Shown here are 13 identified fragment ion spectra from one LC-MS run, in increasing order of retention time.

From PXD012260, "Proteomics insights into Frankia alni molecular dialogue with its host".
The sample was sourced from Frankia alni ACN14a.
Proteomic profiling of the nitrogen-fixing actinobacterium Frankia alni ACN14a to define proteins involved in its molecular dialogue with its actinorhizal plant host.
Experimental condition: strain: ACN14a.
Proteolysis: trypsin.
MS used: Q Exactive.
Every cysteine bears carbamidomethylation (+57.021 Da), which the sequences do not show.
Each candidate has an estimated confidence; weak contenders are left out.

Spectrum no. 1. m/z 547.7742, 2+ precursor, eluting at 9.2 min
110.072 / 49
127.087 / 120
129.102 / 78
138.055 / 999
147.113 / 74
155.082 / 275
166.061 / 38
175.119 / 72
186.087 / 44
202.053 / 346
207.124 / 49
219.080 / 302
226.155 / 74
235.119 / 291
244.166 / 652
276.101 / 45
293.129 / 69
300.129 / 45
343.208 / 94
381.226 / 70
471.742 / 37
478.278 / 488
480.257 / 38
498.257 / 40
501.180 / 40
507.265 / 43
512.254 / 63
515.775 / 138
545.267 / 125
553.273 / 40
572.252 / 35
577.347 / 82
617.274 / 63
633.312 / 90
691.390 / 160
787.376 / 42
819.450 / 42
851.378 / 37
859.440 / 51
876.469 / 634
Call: AM[Oxidation]GQNVPHPK
Confidence: 99%
Calculated monoisotopic mass: 1093.5339 Da; Bond coverage: 9 of 9; Observed mass: 1093.534 Da
Peak assignments:
110.072 / 49 (imm H)
127.087 / 120 (unknown)
129.102 / 78 (y1-H2O)
138.055 / 999 (unknown)
147.113 / 74 (y1)
155.082 / 275 (b2-CH4SO)
166.061 / 38 (unknown)
175.119 / 72 (unknown)
186.087 / 44 (internal GQ)
202.053 / 346 (unknown)
207.124 / 49 (internal PH-CO)
219.080 / 302 (b2)
226.155 / 74 (y2-H2O)
235.119 / 291 (internal PH)
244.166 / 652 (y2)
276.101 / 45 (b3)
293.129 / 69 (unknown)
300.129 / 45 (internal GQN)
343.208 / 94 (unknown)
381.226 / 70 (y3)
471.742 / 37 (unknown)
478.278 / 488 (y4)
480.257 / 38 (y9-CH4SO^2)
498.257 / 40 (unknown)
501.180 / 40 (b5-NH3)
507.265 / 43 (unknown)
512.254 / 63 (y9^2)
515.775 / 138 (precursor-CH4SO^2)
545.267 / 125 (unknown)
553.273 / 40 (b6-CH4SO)
572.252 / 35 (unknown)
577.347 / 82 (y5)
617.274 / 63 (b6)
633.312 / 90 (unknown)
691.390 / 160 (y6)
787.376 / 42 (unknown)
819.450 / 42 (y7)
851.378 / 37 (b8)
859.440 / 51 (y8-NH3)
876.469 / 634 (y8)

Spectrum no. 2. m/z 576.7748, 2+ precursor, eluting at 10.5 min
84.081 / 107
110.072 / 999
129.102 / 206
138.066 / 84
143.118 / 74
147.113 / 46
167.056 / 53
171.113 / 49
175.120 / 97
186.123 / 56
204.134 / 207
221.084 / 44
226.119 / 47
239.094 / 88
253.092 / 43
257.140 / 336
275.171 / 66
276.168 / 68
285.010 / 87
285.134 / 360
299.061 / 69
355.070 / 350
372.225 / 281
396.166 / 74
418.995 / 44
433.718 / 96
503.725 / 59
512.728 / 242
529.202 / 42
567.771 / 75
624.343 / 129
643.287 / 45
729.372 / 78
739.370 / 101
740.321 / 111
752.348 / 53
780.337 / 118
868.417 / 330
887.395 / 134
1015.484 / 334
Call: HFEDSAYRK
Confidence: 99%
Calculated monoisotopic mass: 1151.5360 Da; Bond coverage: 5 of 8; Observed mass: 1151.535 Da
Peak assignments:
84.081 / 107 (imm K-NH3)
110.072 / 999 (imm H)
129.102 / 206 (y1-H2O)
138.066 / 84 (unknown)
143.118 / 74 (unknown)
147.113 / 46 (y1)
167.056 / 53 (unknown)
171.113 / 49 (unknown)
175.120 / 97 (unknown)
186.123 / 56 (unknown)
204.134 / 207 (unknown)
221.084 / 44 (unknown)
226.119 / 47 (unknown)
239.094 / 88 (unknown)
253.092 / 43 (unknown)
257.140 / 336 (a2)
275.171 / 66 (unknown)
276.168 / 68 (unknown)
285.010 / 87 (unknown)
285.134 / 360 (b2)
299.061 / 69 (unknown)
355.070 / 350 (unknown)
372.225 / 281 (unknown)
396.166 / 74 (b3-H2O)
418.995 / 44 (unknown)
433.718 / 96 (unknown)
503.725 / 59 (b8^2)
512.728 / 242 (unknown)
529.202 / 42 (b4)
567.771 / 75 (precursor-H2O^2)
624.343 / 129 (y5)
643.287 / 45 (unknown)
729.372 / 78 (unknown)
739.370 / 101 (y6)
740.321 / 111 (unknown)
752.348 / 53 (unknown)
780.337 / 118 (unknown)
868.417 / 330 (y7)
887.395 / 134 (unknown)
1015.484 / 334 (y8)

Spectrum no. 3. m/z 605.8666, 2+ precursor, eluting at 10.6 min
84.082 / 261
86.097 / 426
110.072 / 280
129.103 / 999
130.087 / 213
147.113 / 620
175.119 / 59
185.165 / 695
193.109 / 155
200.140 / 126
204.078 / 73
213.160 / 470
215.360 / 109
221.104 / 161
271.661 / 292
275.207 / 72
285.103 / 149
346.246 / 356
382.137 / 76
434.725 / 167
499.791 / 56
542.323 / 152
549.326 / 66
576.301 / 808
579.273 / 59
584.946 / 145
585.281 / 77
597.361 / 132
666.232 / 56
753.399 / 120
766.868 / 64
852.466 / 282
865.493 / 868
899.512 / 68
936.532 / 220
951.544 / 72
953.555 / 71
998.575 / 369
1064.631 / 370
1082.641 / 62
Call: IVVNRPADAKK
Confidence: 99%
Calculated monoisotopic mass: 1209.7194 Da; Bond coverage: 6 of 10; Observed mass: 1209.719 Da
Peak assignments:
84.082 / 261 (imm K-NH3)
86.097 / 426 (imm L/I)
110.072 / 280 (unknown)
129.103 / 999 (y1-H2O)
130.087 / 213 (y1-NH3)
147.113 / 620 (y1)
175.119 / 59 (unknown)
185.165 / 695 (a2)
193.109 / 155 (unknown)
200.140 / 126 (internal AK)
204.078 / 73 (unknown)
213.160 / 470 (b2)
215.360 / 109 (unknown)
221.104 / 161 (unknown)
271.661 / 292 (unknown)
275.207 / 72 (y2)
285.103 / 149 (unknown)
346.246 / 356 (y3)
382.137 / 76 (unknown)
434.725 / 167 (unknown)
499.791 / 56 (y9^2)
542.323 / 152 (unknown)
549.326 / 66 (y10^2)
576.301 / 808 (unknown)
579.273 / 59 (unknown)
584.946 / 145 (unknown)
585.281 / 77 (unknown)
597.361 / 132 (precursor-NH3^2)
666.232 / 56 (unknown)
753.399 / 120 (unknown)
766.868 / 64 (unknown)
852.466 / 282 (unknown)
865.493 / 868 (b8)
899.512 / 68 (y8)
936.532 / 220 (b9)
951.544 / 72 (unknown)
953.555 / 71 (unknown)
998.575 / 369 (y9)
1064.631 / 370 (b10)
1082.641 / 62 (unknown)

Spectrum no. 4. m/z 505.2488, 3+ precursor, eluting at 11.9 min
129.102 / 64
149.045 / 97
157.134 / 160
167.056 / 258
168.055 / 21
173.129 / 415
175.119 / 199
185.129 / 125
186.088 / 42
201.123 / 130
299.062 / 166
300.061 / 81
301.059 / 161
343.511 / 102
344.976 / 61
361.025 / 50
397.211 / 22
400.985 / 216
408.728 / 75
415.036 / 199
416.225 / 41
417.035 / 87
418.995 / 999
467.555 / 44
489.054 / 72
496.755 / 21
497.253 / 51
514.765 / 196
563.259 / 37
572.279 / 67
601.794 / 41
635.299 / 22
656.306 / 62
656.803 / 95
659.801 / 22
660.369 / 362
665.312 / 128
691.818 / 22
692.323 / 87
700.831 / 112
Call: LAADDPDRAERER
Confidence: 99%
Calculated monoisotopic mass: 1512.7281 Da; Bond coverage: 6 of 12; Observed mass: 1512.725 Da
Peak assignments:
129.102 / 64 (unknown)
149.045 / 97 (unknown)
157.134 / 160 (a2)
167.056 / 258 (unknown)
168.055 / 21 (unknown)
173.129 / 415 (unknown)
175.119 / 199 (y1)
185.129 / 125 (b2)
186.088 / 42 (unknown)
201.123 / 130 (unknown)
299.062 / 166 (unknown)
300.061 / 81 (unknown)
301.059 / 161 (unknown)
343.511 / 102 (unknown)
344.976 / 61 (unknown)
361.025 / 50 (unknown)
397.211 / 22 (unknown)
400.985 / 216 (unknown)
408.728 / 75 (y6^2)
415.036 / 199 (unknown)
416.225 / 41 (unknown)
417.035 / 87 (unknown)
418.995 / 999 (unknown)
467.555 / 44 (y12^3)
489.054 / 72 (unknown)
496.755 / 21 (unknown)
497.253 / 51 (unknown)
514.765 / 196 (y8^2)
563.259 / 37 (unknown)
572.279 / 67 (y9^2)
601.794 / 41 (unknown)
635.299 / 22 (unknown)
656.306 / 62 (y11-H2O^2)
656.803 / 95 (y11-NH3^2)
659.801 / 22 (unknown)
660.369 / 362 (unknown)
665.312 / 128 (y11^2)
691.818 / 22 (y12-H2O^2)
692.323 / 87 (y12-NH3^2)
700.831 / 112 (y12^2)

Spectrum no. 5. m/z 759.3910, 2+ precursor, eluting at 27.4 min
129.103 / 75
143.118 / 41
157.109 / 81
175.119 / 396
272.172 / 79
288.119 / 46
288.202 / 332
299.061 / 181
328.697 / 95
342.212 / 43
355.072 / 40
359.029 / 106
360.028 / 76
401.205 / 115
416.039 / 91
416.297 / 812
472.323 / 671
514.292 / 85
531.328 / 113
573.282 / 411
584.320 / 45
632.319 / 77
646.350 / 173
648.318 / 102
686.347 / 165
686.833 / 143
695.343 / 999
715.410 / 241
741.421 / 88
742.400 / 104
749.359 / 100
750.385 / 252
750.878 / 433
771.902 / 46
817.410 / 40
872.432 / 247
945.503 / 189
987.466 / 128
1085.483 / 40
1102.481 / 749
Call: RMVADLADDDLRK
Confidence: 90%
Calculated monoisotopic mass: 1516.7668 Da; Bond coverage: 5 of 12; Observed mass: 1516.767 Da
Peak assignments:
129.103 / 75 (y1-H2O)
143.118 / 41 (unknown)
157.109 / 81 (unknown)
175.119 / 396 (unknown)
272.172 / 79 (unknown)
288.119 / 46 (unknown)
288.202 / 332 (unknown)
299.061 / 181 (unknown)
328.697 / 95 (unknown)
342.212 / 43 (unknown)
355.072 / 40 (unknown)
359.029 / 106 (unknown)
360.028 / 76 (unknown)
401.205 / 115 (unknown)
416.039 / 91 (unknown)
416.297 / 812 (y3)
472.323 / 671 (unknown)
514.292 / 85 (y4-NH3)
531.328 / 113 (y4)
573.282 / 411 (b5)
584.320 / 45 (unknown)
632.319 / 77 (unknown)
646.350 / 173 (y5)
648.318 / 102 (unknown)
686.347 / 165 (b12^2)
686.833 / 143 (unknown)
695.343 / 999 (unknown)
715.410 / 241 (unknown)
741.421 / 88 (unknown)
742.400 / 104 (unknown)
749.359 / 100 (unknown)
750.385 / 252 (precursor-H2O^2)
750.878 / 433 (precursor-NH3^2)
771.902 / 46 (unknown)
817.410 / 40 (unknown)
872.432 / 247 (b8)
945.503 / 189 (y8)
987.466 / 128 (b9)
1085.483 / 40 (unknown)
1102.481 / 749 (b10)

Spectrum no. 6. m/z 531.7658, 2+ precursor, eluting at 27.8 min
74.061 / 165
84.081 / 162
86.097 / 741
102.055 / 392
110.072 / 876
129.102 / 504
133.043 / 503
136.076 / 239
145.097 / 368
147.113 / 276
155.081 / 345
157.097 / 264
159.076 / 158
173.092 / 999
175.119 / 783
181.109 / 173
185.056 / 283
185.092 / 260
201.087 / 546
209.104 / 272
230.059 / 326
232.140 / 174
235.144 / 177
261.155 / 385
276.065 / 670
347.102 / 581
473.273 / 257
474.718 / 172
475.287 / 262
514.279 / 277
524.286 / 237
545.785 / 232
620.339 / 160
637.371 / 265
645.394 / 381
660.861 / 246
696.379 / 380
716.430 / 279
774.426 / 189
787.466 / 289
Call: CDAAGITLNK
Confidence: 99%
Calculated monoisotopic mass: 1061.5175 Da; Bond coverage: 6 of 9; Observed mass: 1061.517 Da
Peak assignments:
74.061 / 165 (imm T)
84.081 / 162 (imm K-NH3)
86.097 / 741 (imm L/I)
102.055 / 392 (unknown)
110.072 / 876 (unknown)
129.102 / 504 (y1-H2O)
133.043 / 503 (a1)
136.076 / 239 (unknown)
145.097 / 368 (unknown)
147.113 / 276 (y1)
155.081 / 345 (unknown)
157.097 / 264 (unknown)
159.076 / 158 (unknown)
173.092 / 999 (unknown)
175.119 / 783 (unknown)
181.109 / 173 (unknown)
185.056 / 283 (unknown)
185.092 / 260 (unknown)
201.087 / 546 (unknown)
209.104 / 272 (unknown)
230.059 / 326 (unknown)
232.140 / 174 (unknown)
235.144 / 177 (unknown)
261.155 / 385 (y2)
276.065 / 670 (b2)
347.102 / 581 (b3)
473.273 / 257 (unknown)
474.718 / 172 (unknown)
475.287 / 262 (y4)
514.279 / 277 (unknown)
524.286 / 237 (unknown)
545.785 / 232 (unknown)
620.339 / 160 (unknown)
637.371 / 265 (unknown)
645.394 / 381 (y6)
660.861 / 246 (unknown)
696.379 / 380 (unknown)
716.430 / 279 (y7)
774.426 / 189 (unknown)
787.466 / 289 (y8)

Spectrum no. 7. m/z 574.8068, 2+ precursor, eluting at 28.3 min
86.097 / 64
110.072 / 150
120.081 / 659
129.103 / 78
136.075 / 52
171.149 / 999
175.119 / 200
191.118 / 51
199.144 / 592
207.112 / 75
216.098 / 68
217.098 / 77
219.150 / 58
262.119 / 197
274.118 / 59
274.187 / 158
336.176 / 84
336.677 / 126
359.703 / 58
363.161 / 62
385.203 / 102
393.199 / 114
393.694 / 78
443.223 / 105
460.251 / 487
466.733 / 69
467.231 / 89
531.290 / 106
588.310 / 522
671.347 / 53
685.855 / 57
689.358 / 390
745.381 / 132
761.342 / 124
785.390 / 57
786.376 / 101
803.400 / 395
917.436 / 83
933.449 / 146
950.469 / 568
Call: VVFNTGAPSTR
Confidence: 99%
Calculated monoisotopic mass: 1147.5986 Da; Bond coverage: 7 of 10; Observed mass: 1147.599 Da
Peak assignments:
86.097 / 64 (unknown)
110.072 / 150 (unknown)
120.081 / 659 (imm F)
129.103 / 78 (unknown)
136.075 / 52 (unknown)
171.149 / 999 (a2)
175.119 / 200 (y1)
191.118 / 51 (unknown)
199.144 / 592 (b2)
207.112 / 75 (unknown)
216.098 / 68 (internal NT)
217.098 / 77 (unknown)
219.150 / 58 (unknown)
262.119 / 197 (internal FN)
274.118 / 59 (unknown)
274.187 / 158 (unknown)
336.176 / 84 (y7-H2O^2)
336.677 / 126 (unknown)
359.703 / 58 (unknown)
363.161 / 62 (unknown)
385.203 / 102 (unknown)
393.199 / 114 (y8-H2O^2)
393.694 / 78 (y8-NH3^2)
443.223 / 105 (unknown)
460.251 / 487 (b4)
466.733 / 69 (y9-H2O^2)
467.231 / 89 (unknown)
531.290 / 106 (y5)
588.310 / 522 (y6)
671.347 / 53 (b7-H2O)
685.855 / 57 (unknown)
689.358 / 390 (b7)
745.381 / 132 (unknown)
761.342 / 124 (unknown)
785.390 / 57 (y8-H2O)
786.376 / 101 (y8-NH3)
803.400 / 395 (y8)
917.436 / 83 (unknown)
933.449 / 146 (y9-NH3)
950.469 / 568 (y9)

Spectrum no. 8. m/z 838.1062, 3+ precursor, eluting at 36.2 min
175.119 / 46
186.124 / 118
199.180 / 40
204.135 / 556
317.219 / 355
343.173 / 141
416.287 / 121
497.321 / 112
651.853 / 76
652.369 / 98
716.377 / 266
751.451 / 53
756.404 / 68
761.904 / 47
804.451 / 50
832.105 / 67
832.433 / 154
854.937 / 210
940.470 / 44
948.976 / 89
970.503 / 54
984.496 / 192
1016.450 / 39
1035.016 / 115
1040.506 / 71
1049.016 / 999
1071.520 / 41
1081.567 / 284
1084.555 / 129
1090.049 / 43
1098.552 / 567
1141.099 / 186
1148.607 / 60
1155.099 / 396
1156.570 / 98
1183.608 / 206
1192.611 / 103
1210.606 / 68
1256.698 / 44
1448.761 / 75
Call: RGEPLVVSQDEGVRADTSAEVLGK
Confidence: 99%
Calculated monoisotopic mass: 2511.2929 Da; Bond coverage: 12 of 23; Observed mass: 2511.297 Da
Peak assignments:
175.119 / 46 (unknown)
186.124 / 118 (y2-H2O)
199.180 / 40 (unknown)
204.135 / 556 (y2)
317.219 / 355 (y3)
343.173 / 141 (b3)
416.287 / 121 (y4)
497.321 / 112 (unknown)
651.853 / 76 (y13^2)
652.369 / 98 (unknown)
716.377 / 266 (y14^2)
751.451 / 53 (b7)
756.404 / 68 (unknown)
761.904 / 47 (b14^2)
804.451 / 50 (y8)
832.105 / 67 (precursor-H2O^3)
832.433 / 154 (precursor-NH3^3)
854.937 / 210 (b16^2)
940.470 / 44 (b18-NH3^2)
948.976 / 89 (b18^2)
970.503 / 54 (unknown)
984.496 / 192 (b19^2)
1016.450 / 39 (unknown)
1035.016 / 115 (unknown)
1040.506 / 71 (b20-NH3^2)
1049.016 / 999 (b20^2)
1071.520 / 41 (unknown)
1081.567 / 284 (b10)
1084.555 / 129 (unknown)
1090.049 / 43 (unknown)
1098.552 / 567 (b21^2)
1141.099 / 186 (y22-H2O^2)
1148.607 / 60 (unknown)
1155.099 / 396 (b22^2)
1156.570 / 98 (unknown)
1183.608 / 206 (b23^2)
1192.611 / 103 (unknown)
1210.606 / 68 (b11)
1256.698 / 44 (unknown)
1448.761 / 75 (unknown)

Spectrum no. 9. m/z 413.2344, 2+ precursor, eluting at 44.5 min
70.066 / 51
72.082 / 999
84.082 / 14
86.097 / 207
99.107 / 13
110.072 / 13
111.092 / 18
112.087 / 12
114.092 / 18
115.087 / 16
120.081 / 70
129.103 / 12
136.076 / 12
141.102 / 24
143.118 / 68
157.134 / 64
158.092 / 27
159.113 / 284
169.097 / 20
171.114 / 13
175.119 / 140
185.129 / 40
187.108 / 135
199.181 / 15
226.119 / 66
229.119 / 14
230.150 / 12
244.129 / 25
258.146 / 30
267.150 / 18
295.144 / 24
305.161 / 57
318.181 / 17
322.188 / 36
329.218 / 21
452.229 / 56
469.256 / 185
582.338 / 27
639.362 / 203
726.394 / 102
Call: VSGIFFR
Confidence: 99%
Calculated monoisotopic mass: 824.4545 Da; Bond coverage: 6 of 6; Observed mass: 824.454 Da
Peak assignments:
70.066 / 51 (unknown)
72.082 / 999 (imm V)
84.082 / 14 (unknown)
86.097 / 207 (imm L/I)
99.107 / 13 (unknown)
110.072 / 13 (unknown)
111.092 / 18 (unknown)
112.087 / 12 (imm R-NH3)
114.092 / 18 (unknown)
115.087 / 16 (unknown)
120.081 / 70 (imm F)
129.103 / 12 (unknown)
136.076 / 12 (unknown)
141.102 / 24 (unknown)
143.118 / 68 (internal GI-CO)
157.134 / 64 (unknown)
158.092 / 27 (y1-NH3)
159.113 / 284 (a2)
169.097 / 20 (b2-H2O)
171.114 / 13 (internal GI)
175.119 / 140 (y1)
185.129 / 40 (unknown)
187.108 / 135 (b2)
199.181 / 15 (unknown)
226.119 / 66 (b3-H2O)
229.119 / 14 (unknown)
230.150 / 12 (unknown)
244.129 / 25 (b3)
258.146 / 30 (internal SGI)
267.150 / 18 (internal FF-CO)
295.144 / 24 (internal FF)
305.161 / 57 (y2-NH3)
318.181 / 17 (internal GIF)
322.188 / 36 (y2)
329.218 / 21 (unknown)
452.229 / 56 (y3-NH3)
469.256 / 185 (y3)
582.338 / 27 (y4)
639.362 / 203 (y5)
726.394 / 102 (y6)

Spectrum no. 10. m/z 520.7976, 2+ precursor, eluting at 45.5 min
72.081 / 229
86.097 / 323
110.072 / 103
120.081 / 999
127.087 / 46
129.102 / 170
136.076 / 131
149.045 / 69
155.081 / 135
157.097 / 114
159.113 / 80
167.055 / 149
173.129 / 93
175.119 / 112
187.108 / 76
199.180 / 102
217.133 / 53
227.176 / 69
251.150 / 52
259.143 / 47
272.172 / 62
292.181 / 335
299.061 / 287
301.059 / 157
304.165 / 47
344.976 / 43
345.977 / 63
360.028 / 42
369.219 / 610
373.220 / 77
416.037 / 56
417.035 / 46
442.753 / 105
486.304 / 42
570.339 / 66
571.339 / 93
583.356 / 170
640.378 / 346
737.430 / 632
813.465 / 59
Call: GVFPGPLTPR
Confidence: 99%
Calculated monoisotopic mass: 1039.5815 Da; Bond coverage: 8 of 9; Observed mass: 1039.581 Da
Peak assignments:
72.081 / 229 (imm V)
86.097 / 323 (imm L/I)
110.072 / 103 (unknown)
120.081 / 999 (imm F)
127.087 / 46 (internal PG-CO)
129.102 / 170 (a2)
136.076 / 131 (unknown)
149.045 / 69 (unknown)
155.081 / 135 (internal PG)
157.097 / 114 (b2)
159.113 / 80 (unknown)
167.055 / 149 (unknown)
173.129 / 93 (unknown)
175.119 / 112 (y1)
187.108 / 76 (unknown)
199.180 / 102 (unknown)
217.133 / 53 (unknown)
227.176 / 69 (unknown)
251.150 / 52 (unknown)
259.143 / 47 (unknown)
272.172 / 62 (y2)
292.181 / 335 (y5^2)
299.061 / 287 (unknown)
301.059 / 157 (unknown)
304.165 / 47 (b3)
344.976 / 43 (unknown)
345.977 / 63 (unknown)
360.028 / 42 (unknown)
369.219 / 610 (y7^2)
373.220 / 77 (y3)
416.037 / 56 (unknown)
417.035 / 46 (unknown)
442.753 / 105 (y8^2)
486.304 / 42 (y4)
570.339 / 66 (unknown)
571.339 / 93 (unknown)
583.356 / 170 (y5)
640.378 / 346 (y6)
737.430 / 632 (y7)
813.465 / 59 (unknown)

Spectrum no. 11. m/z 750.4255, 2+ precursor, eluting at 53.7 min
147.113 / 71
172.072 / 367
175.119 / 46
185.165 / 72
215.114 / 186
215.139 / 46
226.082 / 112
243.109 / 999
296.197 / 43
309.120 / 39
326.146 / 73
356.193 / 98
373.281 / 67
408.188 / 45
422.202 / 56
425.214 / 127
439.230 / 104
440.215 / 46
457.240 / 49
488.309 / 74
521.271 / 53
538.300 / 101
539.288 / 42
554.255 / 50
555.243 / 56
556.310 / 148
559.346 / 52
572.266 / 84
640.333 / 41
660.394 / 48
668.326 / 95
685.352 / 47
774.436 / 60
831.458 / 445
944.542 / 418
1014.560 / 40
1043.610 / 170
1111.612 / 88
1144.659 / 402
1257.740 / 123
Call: NGAITVLGNTADLIK
Confidence: 99%
Calculated monoisotopic mass: 1498.8355 Da; Bond coverage: 12 of 14; Observed mass: 1498.836 Da
Peak assignments:
147.113 / 71 (y1)
172.072 / 367 (b2)
175.119 / 46 (unknown)
185.165 / 72 (unknown)
215.114 / 186 (a3)
215.139 / 46 (internal IT)
226.082 / 112 (b3-NH3)
243.109 / 999 (b3)
296.197 / 43 (unknown)
309.120 / 39 (unknown)
326.146 / 73 (unknown)
356.193 / 98 (b4)
373.281 / 67 (y3)
408.188 / 45 (unknown)
422.202 / 56 (unknown)
425.214 / 127 (unknown)
439.230 / 104 (b5-H2O)
440.215 / 46 (b5-NH3)
457.240 / 49 (b5)
488.309 / 74 (y4)
521.271 / 53 (unknown)
538.300 / 101 (b6-H2O)
539.288 / 42 (b6-NH3)
554.255 / 50 (unknown)
555.243 / 56 (unknown)
556.310 / 148 (b6)
559.346 / 52 (y5)
572.266 / 84 (unknown)
640.333 / 41 (unknown)
660.394 / 48 (y6)
668.326 / 95 (unknown)
685.352 / 47 (unknown)
774.436 / 60 (y7)
831.458 / 445 (y8)
944.542 / 418 (y9)
1014.560 / 40 (unknown)
1043.610 / 170 (y10)
1111.612 / 88 (unknown)
1144.659 / 402 (y11)
1257.740 / 123 (y12)

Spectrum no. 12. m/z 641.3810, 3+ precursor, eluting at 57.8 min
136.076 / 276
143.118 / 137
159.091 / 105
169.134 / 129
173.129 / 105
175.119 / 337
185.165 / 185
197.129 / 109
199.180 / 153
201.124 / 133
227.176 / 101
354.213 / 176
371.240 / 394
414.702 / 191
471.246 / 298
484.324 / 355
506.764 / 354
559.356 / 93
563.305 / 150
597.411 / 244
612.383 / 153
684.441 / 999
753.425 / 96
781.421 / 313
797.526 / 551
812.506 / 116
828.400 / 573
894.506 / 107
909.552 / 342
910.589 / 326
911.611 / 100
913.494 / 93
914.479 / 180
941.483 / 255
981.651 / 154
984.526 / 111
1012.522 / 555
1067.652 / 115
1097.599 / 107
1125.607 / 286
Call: RPGEPAYGIALISLLPVR
Confidence: 99%
Calculated monoisotopic mass: 1921.1149 Da; Bond coverage: 9 of 17; Observed mass: 1921.121 Da
Peak assignments:
136.076 / 276 (imm Y)
143.118 / 137 (unknown)
159.091 / 105 (unknown)
169.134 / 129 (internal PV-CO)
173.129 / 105 (internal IS-CO)
175.119 / 337 (y1)
185.165 / 185 (unknown)
197.129 / 109 (internal PV)
199.180 / 153 (internal LI-CO)
201.124 / 133 (internal IS)
227.176 / 101 (internal LI)
354.213 / 176 (y3-NH3)
371.240 / 394 (y3)
414.702 / 191 (b8^2)
471.246 / 298 (b9^2)
484.324 / 355 (y4)
506.764 / 354 (b10^2)
559.356 / 93 (unknown)
563.305 / 150 (b11^2)
597.411 / 244 (y5)
612.383 / 153 (unknown)
684.441 / 999 (y6)
753.425 / 96 (unknown)
781.421 / 313 (unknown)
797.526 / 551 (y7)
812.506 / 116 (unknown)
828.400 / 573 (b8)
894.506 / 107 (unknown)
909.552 / 342 (unknown)
910.589 / 326 (unknown)
911.611 / 100 (unknown)
913.494 / 93 (a9)
914.479 / 180 (unknown)
941.483 / 255 (b9)
981.651 / 154 (y9)
984.526 / 111 (a10)
1012.522 / 555 (b10)
1067.652 / 115 (unknown)
1097.599 / 107 (unknown)
1125.607 / 286 (b11)

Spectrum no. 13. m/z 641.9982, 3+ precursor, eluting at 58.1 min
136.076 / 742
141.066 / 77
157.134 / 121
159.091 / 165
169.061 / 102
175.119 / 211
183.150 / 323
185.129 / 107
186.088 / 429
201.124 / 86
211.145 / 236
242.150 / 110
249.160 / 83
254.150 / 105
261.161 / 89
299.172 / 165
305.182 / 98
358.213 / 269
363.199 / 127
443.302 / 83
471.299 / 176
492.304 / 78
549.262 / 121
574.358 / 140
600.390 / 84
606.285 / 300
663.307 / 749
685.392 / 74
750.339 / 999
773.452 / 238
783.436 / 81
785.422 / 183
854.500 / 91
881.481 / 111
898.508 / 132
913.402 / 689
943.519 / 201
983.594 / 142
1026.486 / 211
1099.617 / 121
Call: ANLEPIFLLYSGGGETSR
Confidence: 99%
Calculated monoisotopic mass: 1922.9738 Da; Bond coverage: 11 of 17; Observed mass: 1922.973 Da
Peak assignments:
136.076 / 742 (imm Y)
141.066 / 77 (unknown)
157.134 / 121 (unknown)
159.091 / 165 (unknown)
169.061 / 102 (b2-NH3)
175.119 / 211 (y1)
183.150 / 323 (internal PI-CO)
185.129 / 107 (unknown)
186.088 / 429 (b2)
201.124 / 86 (unknown)
211.145 / 236 (internal PI)
242.150 / 110 (unknown)
249.160 / 83 (unknown)
254.150 / 105 (unknown)
261.161 / 89 (internal IF)
299.172 / 165 (b3)
305.182 / 98 (unknown)
358.213 / 269 (internal PIF)
363.199 / 127 (y3)
443.302 / 83 (unknown)
471.299 / 176 (internal PIFL)
492.304 / 78 (unknown)
549.262 / 121 (y5)
574.358 / 140 (unknown)
600.390 / 84 (unknown)
606.285 / 300 (y6)
663.307 / 749 (y7)
685.392 / 74 (unknown)
750.339 / 999 (y8)
773.452 / 238 (unknown)
783.436 / 81 (unknown)
785.422 / 183 (b7)
854.500 / 91 (unknown)
881.481 / 111 (b8-NH3)
898.508 / 132 (b8)
913.402 / 689 (y9)
943.519 / 201 (unknown)
983.594 / 142 (unknown)
1026.486 / 211 (y10)
1099.617 / 121 (unknown)
Probably co-isolated: AGISQIVWSPIAQGVLTGK (3+, m/z 642.37): b3 242.150, y3 305.182, y6 574.358, y8 773.452, y10 983.594